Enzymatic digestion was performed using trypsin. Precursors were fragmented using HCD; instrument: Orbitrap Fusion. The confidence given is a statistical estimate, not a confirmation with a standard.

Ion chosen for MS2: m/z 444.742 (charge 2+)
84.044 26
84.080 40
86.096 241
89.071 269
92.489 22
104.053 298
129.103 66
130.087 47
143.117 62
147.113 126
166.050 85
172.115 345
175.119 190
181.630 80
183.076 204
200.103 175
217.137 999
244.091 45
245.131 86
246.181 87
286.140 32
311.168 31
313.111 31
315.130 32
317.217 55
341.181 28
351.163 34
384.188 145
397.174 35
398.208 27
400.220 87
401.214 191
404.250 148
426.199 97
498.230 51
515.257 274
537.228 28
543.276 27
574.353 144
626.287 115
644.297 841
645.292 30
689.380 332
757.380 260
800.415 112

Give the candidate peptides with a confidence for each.
AQDGISAVK
Probability correct: 0.99
Next best: -

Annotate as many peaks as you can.
147.113: y1, 246.181: y2, 317.217: y3, 404.250: y4, 574.353: y6, 689.380: y7, 200.103: b2, 315.130: b3, 129.103: y1-H2O, 130.087: y1-NH3, 800.415: y8-NH3, 400.220: y8-H2O²⁺, 183.076: b2-NH3, 286.140: internal DGI, 84.044: imm. Q-NH3, 84.080: imm. K-NH3, 86.096: imm. L/I

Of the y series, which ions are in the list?
y1, y2, y3, y4, y6 and y7.

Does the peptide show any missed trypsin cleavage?
No missed cleavages.

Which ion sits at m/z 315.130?
m/z 315.130 is assigned as b3, that is, the first 3 residues (AQD), charge 1+.